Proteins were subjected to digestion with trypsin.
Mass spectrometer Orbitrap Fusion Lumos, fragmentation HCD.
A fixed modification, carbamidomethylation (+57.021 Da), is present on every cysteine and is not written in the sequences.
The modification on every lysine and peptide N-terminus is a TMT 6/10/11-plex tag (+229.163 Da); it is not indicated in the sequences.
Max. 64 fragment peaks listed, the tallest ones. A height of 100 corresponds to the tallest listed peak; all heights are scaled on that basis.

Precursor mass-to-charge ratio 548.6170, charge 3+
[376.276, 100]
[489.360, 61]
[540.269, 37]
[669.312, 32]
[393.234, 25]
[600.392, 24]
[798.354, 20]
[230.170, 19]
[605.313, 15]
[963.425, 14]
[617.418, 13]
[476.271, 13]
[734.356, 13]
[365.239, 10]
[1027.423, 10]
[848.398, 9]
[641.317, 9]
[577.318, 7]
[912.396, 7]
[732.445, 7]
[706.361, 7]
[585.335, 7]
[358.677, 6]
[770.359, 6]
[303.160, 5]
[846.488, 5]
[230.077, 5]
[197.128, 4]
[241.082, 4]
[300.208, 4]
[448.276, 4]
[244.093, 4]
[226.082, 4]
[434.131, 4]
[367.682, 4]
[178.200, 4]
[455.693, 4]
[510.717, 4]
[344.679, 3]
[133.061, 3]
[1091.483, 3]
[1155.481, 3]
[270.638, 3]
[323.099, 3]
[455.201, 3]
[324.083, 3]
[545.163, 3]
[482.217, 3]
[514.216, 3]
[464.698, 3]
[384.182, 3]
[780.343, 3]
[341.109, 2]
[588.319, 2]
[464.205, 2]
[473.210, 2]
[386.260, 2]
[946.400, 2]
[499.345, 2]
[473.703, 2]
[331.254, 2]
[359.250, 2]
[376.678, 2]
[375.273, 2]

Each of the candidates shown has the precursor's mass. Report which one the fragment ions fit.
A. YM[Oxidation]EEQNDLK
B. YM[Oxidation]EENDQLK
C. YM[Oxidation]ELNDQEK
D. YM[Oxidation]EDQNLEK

B, sequence YM[Oxidation]EENDQLK.

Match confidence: 99%
Peaks accounted for: 226.082 (internal-EN-H2O); 230.077 (internal-ND); 230.170 (tag ion); 244.093 (internal-EN); 359.250 (y1-NH3); 365.239 (a1); 376.276 (y1); 393.234 (b1); 476.271 (b2-CH4SO); 489.360 (y2); 540.269 (b2); 600.392 (y3-NH3); 605.313 (b3-CH4SO); 617.418 (y3); 641.317 (a3); 669.312 (b3); 732.445 (y4); 734.356 (b4-CH4SO); 770.359 (a4); 780.343 (b4-H2O); 798.354 (b4); 846.488 (y5); 848.398 (b5-CH4SO); 912.396 (b5); 963.425 (b6-CH4SO); 1027.423 (b6); 1091.483 (b7-CH4SO); 1155.481 (b7)